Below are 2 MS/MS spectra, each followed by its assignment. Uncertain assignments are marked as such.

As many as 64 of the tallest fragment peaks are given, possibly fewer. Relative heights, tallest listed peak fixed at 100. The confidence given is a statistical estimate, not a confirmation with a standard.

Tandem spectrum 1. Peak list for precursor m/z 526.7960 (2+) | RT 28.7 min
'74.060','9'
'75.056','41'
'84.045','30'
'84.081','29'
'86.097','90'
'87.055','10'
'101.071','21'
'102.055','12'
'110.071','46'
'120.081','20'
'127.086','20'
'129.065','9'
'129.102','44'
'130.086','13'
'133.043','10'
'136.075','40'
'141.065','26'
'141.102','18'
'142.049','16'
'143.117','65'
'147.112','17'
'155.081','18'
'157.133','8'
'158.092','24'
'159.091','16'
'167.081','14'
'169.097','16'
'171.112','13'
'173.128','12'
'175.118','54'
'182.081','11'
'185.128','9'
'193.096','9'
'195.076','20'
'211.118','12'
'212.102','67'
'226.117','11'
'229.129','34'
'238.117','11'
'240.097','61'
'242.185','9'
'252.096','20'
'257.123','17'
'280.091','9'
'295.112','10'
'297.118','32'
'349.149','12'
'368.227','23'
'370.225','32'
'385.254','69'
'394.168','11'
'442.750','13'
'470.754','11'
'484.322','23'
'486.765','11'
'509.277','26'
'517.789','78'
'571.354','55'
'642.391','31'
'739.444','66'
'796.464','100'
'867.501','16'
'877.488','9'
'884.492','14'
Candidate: [+57.0215]-QAGPASVPLR
Reliability: 0.65
Other contenders: none
Matched peaks:
  84.045 imm. Q-NH3
  86.097 imm. L/I
  101.071 imm. Q
  127.086 int(GP-CO)
  129.065 int(AG)
  141.102 int(PA-CO)
  155.081 int(GP)
  158.092 a1
  169.097 int(PA)
  175.118 y1
  226.117 int(AGP)
  229.129 a2
  240.097 b2-NH3
  257.123 b2
  297.118 b3-NH3
  368.227 y3-NH3
  370.225 y7 2+
  385.254 y3
  394.168 b4-NH3
  484.322 y4
  517.789 prec-H2O 2+
  571.354 y5
  642.391 y6
  739.444 y7
  796.464 y8
  867.501 y9

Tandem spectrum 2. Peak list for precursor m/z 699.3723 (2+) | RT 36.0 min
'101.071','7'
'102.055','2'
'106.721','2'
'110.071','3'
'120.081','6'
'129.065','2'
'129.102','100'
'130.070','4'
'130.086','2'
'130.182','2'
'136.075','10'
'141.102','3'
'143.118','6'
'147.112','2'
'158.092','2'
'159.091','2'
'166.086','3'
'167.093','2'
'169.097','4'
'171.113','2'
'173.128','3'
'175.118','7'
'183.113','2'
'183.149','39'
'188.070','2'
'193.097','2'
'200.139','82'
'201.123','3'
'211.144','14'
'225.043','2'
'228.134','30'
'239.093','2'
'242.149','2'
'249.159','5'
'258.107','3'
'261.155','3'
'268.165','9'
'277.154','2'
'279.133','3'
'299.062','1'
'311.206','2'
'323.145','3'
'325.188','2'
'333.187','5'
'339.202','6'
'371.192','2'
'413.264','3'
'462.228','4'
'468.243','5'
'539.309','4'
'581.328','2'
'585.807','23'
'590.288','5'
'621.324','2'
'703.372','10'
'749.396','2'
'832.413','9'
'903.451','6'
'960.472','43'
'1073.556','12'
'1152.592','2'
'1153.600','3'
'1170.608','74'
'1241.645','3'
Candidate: [+57.0215]-VAPLGAELQESAR
Reliability: 0.80
Other contenders: none
Matched peaks:
  101.071 imm. Q
  102.055 imm. E
  129.065 int(GA)
  129.102 a1
  141.102 int(AP-CO)
  143.118 int(LG-CO)
  158.092 y1-NH3
  169.097 int(AP)
  171.113 int(LG)
  175.118 y1
  183.149 int(PL-CO)
  200.139 a2
  211.144 int(PL)
  228.134 b2
  242.149 int(LQ)
  258.107 int(QE)
  268.165 int(PLG)
  325.188 b3
  333.187 y3
  339.202 int(APLG)
  371.192 int(ELQ)
  462.228 y4
  468.243 int(PLGAE)
  581.328 int(PLGAEL)
  585.807 y11 2+
  590.288 y5
  621.324 y12 2+
  703.372 y6
  832.413 y7
  903.451 y8
  960.472 y9
  1073.556 y10
  1152.592 b11
  1153.600 b11 isotope
  1170.608 y11
  1241.645 y12

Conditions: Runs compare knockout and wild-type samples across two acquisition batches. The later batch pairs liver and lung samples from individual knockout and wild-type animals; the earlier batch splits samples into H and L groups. The protease used was trypsin. Dissociation method: HCD.